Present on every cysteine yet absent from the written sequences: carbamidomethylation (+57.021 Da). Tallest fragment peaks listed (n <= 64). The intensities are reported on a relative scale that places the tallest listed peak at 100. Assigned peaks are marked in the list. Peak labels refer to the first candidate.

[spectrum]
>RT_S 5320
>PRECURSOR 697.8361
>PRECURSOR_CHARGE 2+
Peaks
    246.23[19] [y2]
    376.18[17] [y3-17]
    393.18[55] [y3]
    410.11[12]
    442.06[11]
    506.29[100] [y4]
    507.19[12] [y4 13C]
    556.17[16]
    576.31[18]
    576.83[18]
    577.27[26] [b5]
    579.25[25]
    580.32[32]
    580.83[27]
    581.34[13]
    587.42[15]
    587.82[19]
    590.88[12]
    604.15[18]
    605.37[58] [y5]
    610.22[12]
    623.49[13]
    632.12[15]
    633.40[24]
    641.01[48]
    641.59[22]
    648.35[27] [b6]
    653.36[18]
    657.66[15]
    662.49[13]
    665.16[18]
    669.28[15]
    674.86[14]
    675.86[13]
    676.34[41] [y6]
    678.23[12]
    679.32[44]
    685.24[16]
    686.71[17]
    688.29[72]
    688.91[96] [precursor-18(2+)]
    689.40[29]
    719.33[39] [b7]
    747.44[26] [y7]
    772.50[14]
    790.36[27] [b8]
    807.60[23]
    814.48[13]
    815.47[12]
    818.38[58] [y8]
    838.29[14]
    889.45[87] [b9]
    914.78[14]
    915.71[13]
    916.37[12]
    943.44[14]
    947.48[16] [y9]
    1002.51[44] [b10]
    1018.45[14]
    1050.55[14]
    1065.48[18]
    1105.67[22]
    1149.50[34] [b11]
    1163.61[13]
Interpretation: GFDQEAAAVLM(ox)AR (very strong, 99%)
Precursor error: -6.0 ppm
Explained intensity: 47%
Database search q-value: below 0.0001
Protein: Protein transport protein SEC23 (AB1Y20_022767, A0AB34JJR6)
Organism: Prymnesium parvum
Precursor neutral mass: 1393.658 Da

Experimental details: The material is from Prymnesium parvum. Sample details: strain: 12B1; material: lyophilized cell pellet; extract: tryptic peptides (urea/SDS lysate). Proteins were subjected to digestion with trypsin. The instrument in this experiment was Orbitrap Fusion; ions were fragmented by CID. Fragment m/z values are accurate only to about 0.5.